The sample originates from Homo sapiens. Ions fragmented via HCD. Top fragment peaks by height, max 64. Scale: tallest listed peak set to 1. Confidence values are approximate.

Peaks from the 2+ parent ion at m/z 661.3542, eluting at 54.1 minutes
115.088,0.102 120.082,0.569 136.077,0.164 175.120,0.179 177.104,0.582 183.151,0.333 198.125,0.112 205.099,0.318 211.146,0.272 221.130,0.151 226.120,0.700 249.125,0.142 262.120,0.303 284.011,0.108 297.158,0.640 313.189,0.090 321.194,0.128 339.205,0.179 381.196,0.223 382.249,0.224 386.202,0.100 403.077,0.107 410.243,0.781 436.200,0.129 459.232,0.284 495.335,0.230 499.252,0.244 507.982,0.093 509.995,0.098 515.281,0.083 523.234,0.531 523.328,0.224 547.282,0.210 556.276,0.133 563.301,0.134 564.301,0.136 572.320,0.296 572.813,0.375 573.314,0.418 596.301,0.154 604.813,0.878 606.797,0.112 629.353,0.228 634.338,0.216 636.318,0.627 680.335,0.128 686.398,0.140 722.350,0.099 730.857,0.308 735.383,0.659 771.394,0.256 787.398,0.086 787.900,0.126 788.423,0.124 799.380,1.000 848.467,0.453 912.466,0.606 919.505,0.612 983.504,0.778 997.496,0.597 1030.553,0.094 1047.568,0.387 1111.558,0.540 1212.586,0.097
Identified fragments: 175.12: y1, 436.20: y3, 523.23: y4, 636.32: y5, 799.38: y6, 912.47: y7, 983.50: y8, 1111.56: y9, 604.81: y10^2, 211.15: b2, 339.21: b3, 410.24: b4, 523.33: b5, 686.40: b6, 459.23: y4-CH4SO, 572.32: y5-CH4SO, 735.38: y6-CH4SO, 848.47: y7-CH4SO, 919.51: y8-CH4SO, 1047.57: y9-CH4SO, 547.28: y9-H2O^2, 572.81: y10-CH4SO^2, 596.30: y10-NH3^2, 321.19: b3-H2O, 183.15: a2, 382.25: a4, 495.34: a5, 629.35: precursor-CH4SO^2, 198.13: int PQ-CO, 226.12: int PQ, 297.16: int PQA, 313.19: int QAL, 136.08: Y immonium, 573.31: y10-CH4SO^2 iso1
What it could be:
#1 LPQALYLSNM(ox)R (high, 99%)
Monoisotopic mass: 1320.6860 Da | Mass error: +5.9 ppm | Matched intensity: 70% | Backbone bonds with an ion: 9 of 10 | Neutral mass: 1320.694 Da | Stretches of unproven order: N9-M10